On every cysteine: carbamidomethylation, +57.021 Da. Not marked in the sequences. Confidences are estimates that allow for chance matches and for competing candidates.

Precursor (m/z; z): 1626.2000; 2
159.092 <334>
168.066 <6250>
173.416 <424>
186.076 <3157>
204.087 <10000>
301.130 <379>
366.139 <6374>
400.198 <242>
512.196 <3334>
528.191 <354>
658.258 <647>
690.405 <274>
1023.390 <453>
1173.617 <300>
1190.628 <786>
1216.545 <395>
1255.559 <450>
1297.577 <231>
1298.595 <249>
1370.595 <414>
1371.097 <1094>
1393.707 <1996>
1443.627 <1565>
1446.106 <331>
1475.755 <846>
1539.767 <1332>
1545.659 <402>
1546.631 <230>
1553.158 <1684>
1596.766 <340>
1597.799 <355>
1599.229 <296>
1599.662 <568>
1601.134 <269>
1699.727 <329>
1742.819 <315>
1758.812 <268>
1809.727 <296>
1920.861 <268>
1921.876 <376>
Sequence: WNVTSLETLK, glycosylated (about 2061 Da of glycan, composition uncertain)
Estimated probability: 90%
Ions assigned: 159.09 (immonium W) | 168.07 (oxonium HexNAc-2H2O) | 186.08 (oxonium HexNAc-H2O) | 204.09 (oxonium HexNAc) | 301.13 (b2) | 366.14 (oxonium HexHexNAc) | 400.20 (b3) | 512.20 (oxonium HexHexNAcFuc) | 528.19 (oxonium Hex2HexNAc) | 690.41 (y6) | 1190.63 (Y0) | 1393.71 (Y1) | 1539.77 (Y1+Fuc)

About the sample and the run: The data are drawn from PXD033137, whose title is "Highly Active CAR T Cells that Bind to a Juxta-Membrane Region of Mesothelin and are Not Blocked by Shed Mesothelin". Organism(s): Homo sapiens. Sample conditions: extract: anti-MSLN affinity-purified shed MSLN, trypsin digest; fraction: fraction 5. Digestion of the proteins employed trypsin. Source instrument: Orbitrap Fusion.